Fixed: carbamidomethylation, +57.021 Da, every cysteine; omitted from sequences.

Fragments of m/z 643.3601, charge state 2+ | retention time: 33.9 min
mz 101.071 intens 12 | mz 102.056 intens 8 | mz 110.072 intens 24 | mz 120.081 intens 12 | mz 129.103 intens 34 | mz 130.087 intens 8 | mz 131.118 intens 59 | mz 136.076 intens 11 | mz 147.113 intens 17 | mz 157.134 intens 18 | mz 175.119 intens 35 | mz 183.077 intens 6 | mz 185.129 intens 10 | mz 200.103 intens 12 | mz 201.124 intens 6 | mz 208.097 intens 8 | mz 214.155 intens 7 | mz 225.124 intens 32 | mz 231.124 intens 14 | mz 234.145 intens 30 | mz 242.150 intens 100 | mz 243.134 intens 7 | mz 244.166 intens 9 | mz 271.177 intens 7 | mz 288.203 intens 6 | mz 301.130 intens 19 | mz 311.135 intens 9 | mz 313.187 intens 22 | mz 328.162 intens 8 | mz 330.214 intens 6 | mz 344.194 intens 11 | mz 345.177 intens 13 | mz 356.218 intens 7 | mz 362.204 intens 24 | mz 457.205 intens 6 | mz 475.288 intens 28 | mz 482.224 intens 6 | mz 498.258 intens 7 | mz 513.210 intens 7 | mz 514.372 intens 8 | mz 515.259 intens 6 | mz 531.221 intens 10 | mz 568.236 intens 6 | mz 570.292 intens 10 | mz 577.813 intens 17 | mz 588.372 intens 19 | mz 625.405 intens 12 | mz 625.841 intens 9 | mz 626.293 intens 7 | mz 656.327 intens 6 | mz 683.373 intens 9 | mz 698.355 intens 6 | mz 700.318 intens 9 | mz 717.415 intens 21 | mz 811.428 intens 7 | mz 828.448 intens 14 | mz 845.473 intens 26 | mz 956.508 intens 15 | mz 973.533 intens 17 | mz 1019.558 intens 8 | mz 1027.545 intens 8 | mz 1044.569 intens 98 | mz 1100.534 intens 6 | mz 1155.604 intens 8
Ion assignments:
y1+	147.113
y2+	234.145
y3+	362.204
y4+	475.288
y5+	588.372
y6+	717.415
y7+	845.473
y8+	973.533
y9+	1044.569
b2+	242.150
b3+	313.187
b7+	811.428
y1-H2O+	129.103
y1-NH3+	130.087
y3-H2O+	344.194
y3-NH3+	345.177
y7-NH3+	828.448
y8-NH3+	956.508
y9-NH3+	1027.545
y10-NH3+	1155.604
y10-H2O++	577.813
b2-NH3+	225.124
a2+	214.155
int. QA	200.103
int. EL	243.134
int. QAQ	328.162
int. ELL	356.218
int. AQQE	457.205
immonium Q	101.071
immonium E	102.056
Peptide matches:
#1 LQAQQELLQSK, high
Modified residues: none
Theoretical neutral mass: 1284.7038 Da
Mass error: +1.5 ppm
Bond coverage: 9 of 10
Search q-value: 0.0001
Source protein: Tyrosine-protein kinase Fes/Fps (Fes, P16879)
Taxon: Mus musculus
Stretches of unproven order: L1-Q2

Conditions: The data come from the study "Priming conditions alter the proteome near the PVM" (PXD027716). The sample is from Mus musculus. The sample: strain: T. gondii ME49 expressing GFP and luciferase; material: bone marrow-derived dendritic cells; treatment: Toxoplasma gondii infection; time: 2 h post-infection. Protease used: trypsin. The peptide ions were fragmented by HCD; the mass spectrometer was Q Exactive HF.